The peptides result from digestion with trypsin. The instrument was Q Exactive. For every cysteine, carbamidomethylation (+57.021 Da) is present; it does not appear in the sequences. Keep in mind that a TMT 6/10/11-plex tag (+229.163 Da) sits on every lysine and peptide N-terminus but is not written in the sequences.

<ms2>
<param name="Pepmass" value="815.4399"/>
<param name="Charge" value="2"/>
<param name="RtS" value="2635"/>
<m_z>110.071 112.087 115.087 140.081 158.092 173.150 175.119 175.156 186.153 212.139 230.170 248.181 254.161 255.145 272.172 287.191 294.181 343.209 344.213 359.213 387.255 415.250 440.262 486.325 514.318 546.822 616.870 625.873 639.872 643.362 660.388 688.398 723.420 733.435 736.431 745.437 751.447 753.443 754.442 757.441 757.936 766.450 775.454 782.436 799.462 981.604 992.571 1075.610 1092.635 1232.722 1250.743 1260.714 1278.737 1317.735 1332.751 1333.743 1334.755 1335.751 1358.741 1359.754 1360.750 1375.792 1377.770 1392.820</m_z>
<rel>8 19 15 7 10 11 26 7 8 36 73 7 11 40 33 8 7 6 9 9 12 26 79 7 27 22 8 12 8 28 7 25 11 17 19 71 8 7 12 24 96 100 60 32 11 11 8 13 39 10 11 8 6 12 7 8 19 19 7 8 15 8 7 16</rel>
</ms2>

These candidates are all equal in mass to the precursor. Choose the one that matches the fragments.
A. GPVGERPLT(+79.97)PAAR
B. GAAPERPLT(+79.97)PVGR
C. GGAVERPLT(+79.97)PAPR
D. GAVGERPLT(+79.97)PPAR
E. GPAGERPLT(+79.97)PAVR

C = GGAVERPLT(+79.97)PAPR.

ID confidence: confident, 99%
Interpreted peaks: 175.119 [y1], 272.172 [y2], 343.209 [y3], 440.262 [y4], 287.191 [b1], 344.213 [b2], 415.250 [b3], 514.318 [b4], 643.362 [b5], 799.462 [b6], 158.092 [y1-NH3], 254.161 [y2-H2O], 255.145 [y2-NH3], 733.435 [y7-H3PO4], 782.436 [b6-NH3], 992.571 [b8-NH3], 1092.635 [b9-H3PO4], 546.822 [b9-H3PO4++], 387.255 [a3], 486.325 [a4], 766.450 [p-H3PO4++], 112.087 [immonium R-NH3], 230.170 [cleaved tag]